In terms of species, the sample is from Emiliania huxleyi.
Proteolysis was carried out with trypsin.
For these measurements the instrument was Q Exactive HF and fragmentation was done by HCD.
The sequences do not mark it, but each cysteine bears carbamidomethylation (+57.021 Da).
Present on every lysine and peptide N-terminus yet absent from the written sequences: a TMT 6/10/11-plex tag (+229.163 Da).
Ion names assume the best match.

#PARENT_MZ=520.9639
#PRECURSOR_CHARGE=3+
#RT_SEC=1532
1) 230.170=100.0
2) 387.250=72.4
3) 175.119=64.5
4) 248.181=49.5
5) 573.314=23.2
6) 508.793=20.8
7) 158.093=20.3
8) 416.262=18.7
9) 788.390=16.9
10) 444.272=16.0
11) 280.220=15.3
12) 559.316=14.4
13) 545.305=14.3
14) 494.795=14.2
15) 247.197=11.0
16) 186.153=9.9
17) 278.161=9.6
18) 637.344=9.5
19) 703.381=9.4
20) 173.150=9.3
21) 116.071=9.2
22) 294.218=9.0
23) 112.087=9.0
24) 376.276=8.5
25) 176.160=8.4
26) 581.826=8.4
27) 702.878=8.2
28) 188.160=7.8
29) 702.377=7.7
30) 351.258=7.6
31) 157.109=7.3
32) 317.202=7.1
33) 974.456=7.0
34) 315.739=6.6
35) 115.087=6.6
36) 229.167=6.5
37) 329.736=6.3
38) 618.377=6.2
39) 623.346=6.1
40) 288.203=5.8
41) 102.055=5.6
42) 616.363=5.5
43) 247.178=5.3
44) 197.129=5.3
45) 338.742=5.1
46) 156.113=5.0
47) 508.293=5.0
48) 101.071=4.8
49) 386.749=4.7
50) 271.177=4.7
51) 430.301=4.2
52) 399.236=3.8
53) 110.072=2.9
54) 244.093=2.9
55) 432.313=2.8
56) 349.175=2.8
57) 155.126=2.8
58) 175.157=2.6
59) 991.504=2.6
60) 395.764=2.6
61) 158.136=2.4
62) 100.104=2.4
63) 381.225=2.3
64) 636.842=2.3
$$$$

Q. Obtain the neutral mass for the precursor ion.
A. 1559.870 Da; that is (m/z − 1.00728) times 3.

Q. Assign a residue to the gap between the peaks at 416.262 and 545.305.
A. The gap comes to 129.043. The residue that fits is glutamate (E), residue mass 129.043.

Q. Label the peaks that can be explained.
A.
101.071: Q immonium
102.055: E immonium
112.087: R-NH3 immonium
157.109: y1-H2O
158.093: y1-NH3
175.119: y1
230.170: whole tag
244.093: int NE
271.177: y2-NH3
288.203: y2
294.218: b1++
329.736: b2++
387.250: b3++
399.236: y3-NH3
416.262: y3
444.272: b4++
508.793: b5++
545.305: y4
573.314: b6++
637.344: b7++
788.390: y6
974.456: y8

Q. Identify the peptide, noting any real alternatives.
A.
#1 KADNEEQLR: 99%